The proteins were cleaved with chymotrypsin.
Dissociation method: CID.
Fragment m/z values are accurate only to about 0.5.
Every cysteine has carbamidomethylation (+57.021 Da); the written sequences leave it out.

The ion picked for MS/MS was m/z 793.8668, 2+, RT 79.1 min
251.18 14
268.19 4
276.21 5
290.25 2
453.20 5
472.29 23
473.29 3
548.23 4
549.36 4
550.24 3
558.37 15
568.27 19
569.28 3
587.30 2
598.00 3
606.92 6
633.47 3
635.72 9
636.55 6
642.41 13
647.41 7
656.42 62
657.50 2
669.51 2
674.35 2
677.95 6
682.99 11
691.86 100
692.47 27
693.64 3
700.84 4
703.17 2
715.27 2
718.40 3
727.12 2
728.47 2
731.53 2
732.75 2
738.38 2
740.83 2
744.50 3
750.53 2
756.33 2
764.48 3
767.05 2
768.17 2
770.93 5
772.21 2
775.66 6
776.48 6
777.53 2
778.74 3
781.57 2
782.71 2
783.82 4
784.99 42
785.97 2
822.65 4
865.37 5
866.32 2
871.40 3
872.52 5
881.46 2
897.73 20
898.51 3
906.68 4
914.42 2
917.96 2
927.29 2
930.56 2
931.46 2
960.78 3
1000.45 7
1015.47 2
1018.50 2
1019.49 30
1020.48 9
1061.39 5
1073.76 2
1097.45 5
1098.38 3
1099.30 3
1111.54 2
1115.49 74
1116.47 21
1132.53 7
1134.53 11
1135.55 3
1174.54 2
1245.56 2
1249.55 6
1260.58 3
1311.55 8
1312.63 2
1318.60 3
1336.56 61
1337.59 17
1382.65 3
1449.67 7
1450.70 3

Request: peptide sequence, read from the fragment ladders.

Neutral precursor mass: 1585.719 Da, from m/z 793.8668 at charge 2+.

y ladder, starting at 19.018 for water plus a proton, read from the C-terminus:
y2 276.21: +257.19 = a gap that could be A + W, or C(+57.02) + P, or E + K/Q, or R + T
y4 472.29: +196.08 = a gap that could be P + V
y5 587.30: +115.01 = D
y7 872.52: +285.22 = a gap that could be E + R, or V + W
y8 1019.49: +146.97 = F
y9 1134.53: +115.04 = D
y10 1249.55: +115.02 = D
y11 1336.56: +87.01 = S
y12 1449.67: +113.11 = L/I
Remainder from the last y ion to MH+: 137.06 = H

With a proton (1.007) as the starting point, the b ladder from the N-terminus reads:
b2 251.18: +250.17 = a gap that could be H + L/I, or S + Y
b4 453.20: +202.02 = a gap that could be A + M, or D + S, or T + T
b5 568.27: +115.07 = D
b6 715.27: +147.00 = F
b7 871.40: +156.13 = R
b8 1000.45: +129.05 = E
b9 1115.49: +115.04 = D
b11 1311.55: +196.06 = a gap that could be P + V
b12 1382.65: +71.10 = A
Between the last b ion and the whole peptide (MH+ - H2O): 186.07 = W

Result: HLSDDFRED<gap 196.06>AW, incomplete where a mass is shown. L = Leu or Ile.

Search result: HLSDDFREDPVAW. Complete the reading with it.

Gap 196.06 -> PV (196.121)
Its calculated mass is 1585.716 Da, and the precursor gives 1585.719.

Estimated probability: 99%
Matched peaks:
m/z 276.21: y2
m/z 472.29: y4
m/z 587.30: y5
m/z 872.52: y7
m/z 1019.49: y8
m/z 1134.53: y9
m/z 1249.55: y10
m/z 1336.56: y11
m/z 1449.67: y12
m/z 251.18: b2
m/z 453.20: b4
m/z 568.27: b5
m/z 715.27: b6
m/z 871.40: b7
m/z 1000.45: b8
m/z 1115.49: b9
m/z 558.37: b9++
m/z 1311.55: b11
m/z 656.42: b11++
m/z 1382.65: b12
m/z 691.86: b12++
m/z 1318.60: y11-H2O
m/z 1097.45: b9-H2O
m/z 682.99: b12-H2O++
m/z 784.99: parent-H2O++
m/z 473.29: y4 13C
m/z 1020.48: y8 13C
m/z 1135.55: y9 13C
m/z 1312.63: b11 13C
m/z 1337.59: y11 13C
m/z 1450.70: y12 13C